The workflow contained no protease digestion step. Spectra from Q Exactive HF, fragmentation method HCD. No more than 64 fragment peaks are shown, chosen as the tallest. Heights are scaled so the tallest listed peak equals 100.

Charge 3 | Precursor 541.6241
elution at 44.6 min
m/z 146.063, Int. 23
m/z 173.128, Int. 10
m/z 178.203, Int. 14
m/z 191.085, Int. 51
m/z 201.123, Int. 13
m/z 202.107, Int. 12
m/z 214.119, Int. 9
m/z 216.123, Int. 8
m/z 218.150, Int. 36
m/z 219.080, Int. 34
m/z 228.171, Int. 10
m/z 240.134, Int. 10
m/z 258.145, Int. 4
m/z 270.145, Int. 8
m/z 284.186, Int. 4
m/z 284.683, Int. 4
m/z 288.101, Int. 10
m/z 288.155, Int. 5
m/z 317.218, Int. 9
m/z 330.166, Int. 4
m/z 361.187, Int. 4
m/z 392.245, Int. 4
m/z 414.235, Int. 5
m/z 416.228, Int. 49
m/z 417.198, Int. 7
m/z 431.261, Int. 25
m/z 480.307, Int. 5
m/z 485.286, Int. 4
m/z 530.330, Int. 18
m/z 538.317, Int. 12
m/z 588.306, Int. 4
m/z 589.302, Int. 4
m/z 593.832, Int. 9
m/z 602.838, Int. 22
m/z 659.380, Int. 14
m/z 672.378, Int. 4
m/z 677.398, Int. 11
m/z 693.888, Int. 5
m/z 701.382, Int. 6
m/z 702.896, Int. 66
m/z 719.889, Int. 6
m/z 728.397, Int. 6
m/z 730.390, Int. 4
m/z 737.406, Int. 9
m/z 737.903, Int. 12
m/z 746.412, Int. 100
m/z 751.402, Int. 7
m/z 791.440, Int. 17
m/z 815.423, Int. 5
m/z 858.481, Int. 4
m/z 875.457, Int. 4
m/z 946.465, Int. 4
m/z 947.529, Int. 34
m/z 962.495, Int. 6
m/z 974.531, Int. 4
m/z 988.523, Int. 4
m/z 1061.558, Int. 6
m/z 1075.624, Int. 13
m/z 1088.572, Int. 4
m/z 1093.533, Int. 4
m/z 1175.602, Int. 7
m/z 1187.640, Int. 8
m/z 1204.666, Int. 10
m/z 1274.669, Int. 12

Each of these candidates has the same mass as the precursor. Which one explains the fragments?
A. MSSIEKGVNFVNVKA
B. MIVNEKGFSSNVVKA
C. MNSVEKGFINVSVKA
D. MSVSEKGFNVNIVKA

It's A: MSSIEKGVNFVNVKA.

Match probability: 99%
Marked peaks: 191.085 (a2), 201.123 (y2-17), 214.119 (int(VN)), 218.150 (y2), 219.080 (b2), 228.171 (int(VK)), 240.134 (int(EK-18)), 258.145 (int(EK)), 270.145 (int(SSI-18)), 288.101 (b3-18), 288.155 (int(SSI)), 317.218 (y3), 330.166 (int(SIE)), 361.187 (int(VNF)), 414.235 (y4-17), 417.198 (int(SSIE)), 431.261 (y4), 530.330 (y5), 538.317 (y10^2+), 593.832 (y11-18^2+), 602.838 (y11^2+), 659.380 (y12^2+), 677.398 (y6), 693.888 (y13-18^2+), 702.896 (y13^2+), 737.406 (y14-18^2+), 737.903 (y14-17^2+), 746.412 (y14^2+), 791.440 (y7), 946.465 (b9), 947.529 (y9), 1075.624 (y10), 1093.533 (b10), 1187.640 (y11-17), 1204.666 (y11)